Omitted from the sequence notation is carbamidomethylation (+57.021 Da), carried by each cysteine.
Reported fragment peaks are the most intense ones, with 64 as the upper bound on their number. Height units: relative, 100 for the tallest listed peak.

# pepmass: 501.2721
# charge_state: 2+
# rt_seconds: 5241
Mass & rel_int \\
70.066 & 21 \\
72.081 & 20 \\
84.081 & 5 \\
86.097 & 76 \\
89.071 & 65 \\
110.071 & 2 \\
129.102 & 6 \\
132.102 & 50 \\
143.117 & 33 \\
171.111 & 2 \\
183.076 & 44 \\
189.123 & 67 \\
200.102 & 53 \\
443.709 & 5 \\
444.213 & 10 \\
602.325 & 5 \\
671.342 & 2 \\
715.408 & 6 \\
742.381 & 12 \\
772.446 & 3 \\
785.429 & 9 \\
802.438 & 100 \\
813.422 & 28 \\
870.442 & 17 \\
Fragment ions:
86.097: imm L/I
132.102: y1
171.111: y2-H2O
183.076: b2-NH3
189.123: y2
200.102: b2
602.325: y6
671.342: b6
715.408: y7
742.381: b7
785.429: a8
802.438: y8
813.422: b8
870.442: b9
Best candidate: AQSLRDAAGL [secure]
PTMs: none; Chemical formula: C41H72N14O15; Theoretical neutral mass: 1000.5302 Da; Mass error: -0.5 ppm; Explained intensity: 74%; Bond coverage: 7 of 9; Protein match: S-adenosylmethionine synthase (metK, Q88D60); Position in protein: 387-396; Protein's organism: Pseudomonas putida; Precursor neutral mass: 1000.530 Da; Stretches of unproven order: A1-Q2, R5-D6

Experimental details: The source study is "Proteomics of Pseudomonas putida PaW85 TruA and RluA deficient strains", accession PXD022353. The sample was taken from Pseudomonas putida KT2440. Conditions of this sample: strain: PaW85 (KT2440 isogenic); material: whole cells; genotype: wild type; medium: M9 glucose + casamino acids; time: mid-log phase. Digestion of the proteins employed trypsin. Analysis was carried out on LTQ Orbitrap XL.